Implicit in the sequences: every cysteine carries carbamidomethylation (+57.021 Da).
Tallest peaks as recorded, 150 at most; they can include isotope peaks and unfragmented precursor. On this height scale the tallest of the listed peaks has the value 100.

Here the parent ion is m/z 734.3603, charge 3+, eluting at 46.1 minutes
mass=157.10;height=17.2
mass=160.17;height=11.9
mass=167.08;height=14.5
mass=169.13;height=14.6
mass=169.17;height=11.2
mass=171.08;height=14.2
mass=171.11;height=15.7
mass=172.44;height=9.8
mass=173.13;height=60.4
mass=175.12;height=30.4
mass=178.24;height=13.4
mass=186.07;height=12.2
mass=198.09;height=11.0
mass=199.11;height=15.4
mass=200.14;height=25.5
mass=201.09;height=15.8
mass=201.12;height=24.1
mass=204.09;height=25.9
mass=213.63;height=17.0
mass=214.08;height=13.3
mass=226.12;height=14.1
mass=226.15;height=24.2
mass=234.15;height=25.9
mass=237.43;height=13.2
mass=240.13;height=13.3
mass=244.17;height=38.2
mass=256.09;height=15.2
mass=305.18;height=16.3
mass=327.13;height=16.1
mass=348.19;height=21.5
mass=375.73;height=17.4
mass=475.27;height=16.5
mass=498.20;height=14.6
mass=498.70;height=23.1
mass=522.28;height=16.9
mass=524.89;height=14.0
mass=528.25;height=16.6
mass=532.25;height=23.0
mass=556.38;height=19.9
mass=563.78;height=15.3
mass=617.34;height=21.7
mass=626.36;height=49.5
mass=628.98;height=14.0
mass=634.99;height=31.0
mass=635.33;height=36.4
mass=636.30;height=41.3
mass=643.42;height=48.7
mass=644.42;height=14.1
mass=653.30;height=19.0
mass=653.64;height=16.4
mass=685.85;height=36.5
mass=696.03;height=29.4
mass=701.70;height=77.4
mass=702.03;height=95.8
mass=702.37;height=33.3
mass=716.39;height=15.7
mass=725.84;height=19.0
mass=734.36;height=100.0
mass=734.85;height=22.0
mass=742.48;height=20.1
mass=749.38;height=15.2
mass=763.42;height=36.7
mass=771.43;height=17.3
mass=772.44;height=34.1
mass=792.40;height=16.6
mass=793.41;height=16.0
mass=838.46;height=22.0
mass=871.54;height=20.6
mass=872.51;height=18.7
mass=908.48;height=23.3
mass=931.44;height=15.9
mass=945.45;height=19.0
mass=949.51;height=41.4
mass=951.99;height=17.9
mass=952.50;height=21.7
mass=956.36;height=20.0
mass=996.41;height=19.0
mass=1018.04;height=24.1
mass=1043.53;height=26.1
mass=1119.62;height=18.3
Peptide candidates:
- SLS[Phospho]DEDLKNAVSVHHALASK, probability 85%
- other, probability 15%
PTMs: phosphorylation on S3; Molecular formula: C90H150N27O35P; Precursor error: +3.0 ppm; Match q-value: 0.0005
Matched peaks: 173.13 a2, 201.12 b2, 234.15 y2, 305.18 y3, 475.27 y9++, 528.25 b10-H3PO4++, 617.34 y12++, 626.36 y6, 701.70 parent-H3PO4+++, 702.03 parent-H3PO4+++ M+1, 702.37 parent-H3PO4+++ M+2, 734.36 parent+++, 763.42 y7, 908.48 y17-H2O++, 949.51 y9, 951.99 y18-H3PO4++, 952.50 y18-H3PO4++ M+1, 1119.62 y11

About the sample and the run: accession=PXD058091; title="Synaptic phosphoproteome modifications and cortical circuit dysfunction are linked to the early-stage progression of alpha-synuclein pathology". Species of origin: Mus musculus. The sample: strain: C57; material: sensorimotor cortex homogenate; treatment: alpha-synuclein preformed fibrils; time: 3 months post-injection; extract: phosphopeptide enrichment (PolyMAC). Enzymatic digestion was performed using trypsin. The spectra come from Orbitrap Fusion Lumos, and fragmentation was by HCD.